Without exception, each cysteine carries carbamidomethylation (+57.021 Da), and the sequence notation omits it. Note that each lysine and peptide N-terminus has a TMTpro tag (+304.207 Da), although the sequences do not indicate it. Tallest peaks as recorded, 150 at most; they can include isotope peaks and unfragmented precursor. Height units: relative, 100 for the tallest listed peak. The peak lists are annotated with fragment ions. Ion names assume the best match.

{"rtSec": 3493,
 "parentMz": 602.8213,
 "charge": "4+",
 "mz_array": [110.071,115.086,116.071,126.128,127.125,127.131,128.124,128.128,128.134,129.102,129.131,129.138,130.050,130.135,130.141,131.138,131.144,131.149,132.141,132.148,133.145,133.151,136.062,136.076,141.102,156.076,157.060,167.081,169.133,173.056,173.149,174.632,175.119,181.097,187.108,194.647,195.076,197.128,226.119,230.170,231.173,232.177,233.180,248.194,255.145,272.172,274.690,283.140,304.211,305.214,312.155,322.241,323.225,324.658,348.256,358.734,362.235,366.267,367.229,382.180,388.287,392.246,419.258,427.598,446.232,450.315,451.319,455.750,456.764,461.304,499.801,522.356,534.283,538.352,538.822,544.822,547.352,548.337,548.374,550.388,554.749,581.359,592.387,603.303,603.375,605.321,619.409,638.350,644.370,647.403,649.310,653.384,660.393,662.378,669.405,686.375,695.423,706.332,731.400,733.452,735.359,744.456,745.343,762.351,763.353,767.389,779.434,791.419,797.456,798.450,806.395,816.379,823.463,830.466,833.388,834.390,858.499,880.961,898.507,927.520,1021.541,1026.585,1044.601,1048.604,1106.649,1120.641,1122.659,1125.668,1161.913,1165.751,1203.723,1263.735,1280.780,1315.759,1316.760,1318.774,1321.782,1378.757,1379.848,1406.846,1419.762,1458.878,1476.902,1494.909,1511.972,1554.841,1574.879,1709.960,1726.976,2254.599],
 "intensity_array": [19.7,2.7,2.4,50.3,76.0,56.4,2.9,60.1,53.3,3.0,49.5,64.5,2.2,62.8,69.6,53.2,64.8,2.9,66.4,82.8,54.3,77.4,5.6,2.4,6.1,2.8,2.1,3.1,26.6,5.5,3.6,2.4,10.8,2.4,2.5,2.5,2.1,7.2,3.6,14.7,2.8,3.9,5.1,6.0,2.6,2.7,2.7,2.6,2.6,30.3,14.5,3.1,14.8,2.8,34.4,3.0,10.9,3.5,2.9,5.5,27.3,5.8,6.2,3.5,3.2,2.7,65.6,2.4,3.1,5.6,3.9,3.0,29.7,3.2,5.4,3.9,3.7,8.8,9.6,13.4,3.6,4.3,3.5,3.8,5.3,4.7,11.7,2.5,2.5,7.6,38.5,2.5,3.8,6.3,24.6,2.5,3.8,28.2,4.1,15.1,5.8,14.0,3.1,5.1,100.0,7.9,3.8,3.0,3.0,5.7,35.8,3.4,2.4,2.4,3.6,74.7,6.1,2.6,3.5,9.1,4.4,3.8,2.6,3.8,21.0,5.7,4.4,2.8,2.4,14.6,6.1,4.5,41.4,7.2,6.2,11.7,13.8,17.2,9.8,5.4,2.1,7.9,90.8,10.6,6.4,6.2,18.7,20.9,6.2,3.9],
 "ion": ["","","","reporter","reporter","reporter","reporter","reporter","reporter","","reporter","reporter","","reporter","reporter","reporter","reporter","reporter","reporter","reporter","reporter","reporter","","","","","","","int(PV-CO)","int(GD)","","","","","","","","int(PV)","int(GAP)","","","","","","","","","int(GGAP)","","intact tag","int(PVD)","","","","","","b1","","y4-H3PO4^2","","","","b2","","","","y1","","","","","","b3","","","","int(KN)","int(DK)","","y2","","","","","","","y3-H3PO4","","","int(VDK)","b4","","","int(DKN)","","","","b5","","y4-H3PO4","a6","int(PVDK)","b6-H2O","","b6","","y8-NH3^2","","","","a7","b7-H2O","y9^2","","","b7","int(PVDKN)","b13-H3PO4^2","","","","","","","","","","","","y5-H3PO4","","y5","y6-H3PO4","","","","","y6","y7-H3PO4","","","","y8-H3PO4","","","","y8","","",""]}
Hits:
1. GGDDGGAPVDKNS[+79.9663]VK - 99%
Mass error: -0.2 ppm; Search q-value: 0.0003; From protein: WD repeat-containing protein 81 (Wdr81, D4A929); Protein positions: 1118-1132; Protein's organism: Rattus norvegicus; Neutral mass: 2407.256 Da; Stretches of unproven order: P8-V9, K11-S13

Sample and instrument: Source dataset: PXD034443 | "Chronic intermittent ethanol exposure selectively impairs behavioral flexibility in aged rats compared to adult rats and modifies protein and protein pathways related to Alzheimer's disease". The sample under study is from Rattus norvegicus. Experimental condition: material: hippocampus; time: aged (70 weeks old at start); extract: phosphopeptide enrichment; tmt mix: ethanol gavage and water gavage rats; fraction: 5. Proteolytic enzyme: trypsin. Acquired on Q Exactive HF.